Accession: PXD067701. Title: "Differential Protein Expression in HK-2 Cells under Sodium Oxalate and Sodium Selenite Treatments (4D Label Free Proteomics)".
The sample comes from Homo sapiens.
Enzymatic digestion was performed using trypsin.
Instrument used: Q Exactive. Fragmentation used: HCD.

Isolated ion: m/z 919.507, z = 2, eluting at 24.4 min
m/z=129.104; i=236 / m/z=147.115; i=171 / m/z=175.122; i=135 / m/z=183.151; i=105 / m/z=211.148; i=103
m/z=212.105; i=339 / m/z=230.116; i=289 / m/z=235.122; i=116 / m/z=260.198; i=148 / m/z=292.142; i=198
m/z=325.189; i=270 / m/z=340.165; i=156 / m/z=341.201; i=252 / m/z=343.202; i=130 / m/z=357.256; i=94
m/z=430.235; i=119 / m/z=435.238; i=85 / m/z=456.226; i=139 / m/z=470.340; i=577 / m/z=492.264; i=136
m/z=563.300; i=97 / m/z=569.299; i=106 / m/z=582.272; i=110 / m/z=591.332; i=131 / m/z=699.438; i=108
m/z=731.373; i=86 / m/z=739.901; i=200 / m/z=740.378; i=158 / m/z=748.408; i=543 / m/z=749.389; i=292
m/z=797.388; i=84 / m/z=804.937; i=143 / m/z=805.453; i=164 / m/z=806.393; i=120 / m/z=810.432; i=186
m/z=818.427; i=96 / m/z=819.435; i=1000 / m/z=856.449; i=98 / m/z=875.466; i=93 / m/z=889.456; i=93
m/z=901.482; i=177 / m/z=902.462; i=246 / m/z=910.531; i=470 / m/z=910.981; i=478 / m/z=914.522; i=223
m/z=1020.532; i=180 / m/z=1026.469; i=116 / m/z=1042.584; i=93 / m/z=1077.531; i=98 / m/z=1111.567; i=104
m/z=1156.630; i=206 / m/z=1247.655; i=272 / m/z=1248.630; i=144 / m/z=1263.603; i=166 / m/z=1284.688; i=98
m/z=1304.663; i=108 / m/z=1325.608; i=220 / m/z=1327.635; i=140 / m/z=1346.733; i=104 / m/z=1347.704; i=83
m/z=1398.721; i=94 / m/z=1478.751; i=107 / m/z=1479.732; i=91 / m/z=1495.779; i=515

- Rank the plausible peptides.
  QTLPNQNQSQTQPLLK
Estimated confidence: 99%

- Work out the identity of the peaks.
  147.115: y1, 260.198: y2, 470.340: y4, 699.438: y6, 914.522: y8, 1042.584: y9, 1156.630: y10, 1284.688: y11, 1398.721: y12, 1495.779: y13, 748.408: y13^2, 804.937: y14^2, 230.116: b2, 343.202: b3, 1478.751: y13-NH3, 212.105: b2-H2O, 325.189: b3-H2O, 910.981: precursor-NH3^2

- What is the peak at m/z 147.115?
  m/z 147.115 = y1; the last residue (K), charge 1+.

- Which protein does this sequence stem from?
  Cell division cycle and apoptosis regulator protein 1 (CCAR1, Q8IX12), residues 206 to 221.

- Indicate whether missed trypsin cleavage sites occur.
  Missed sites: 0.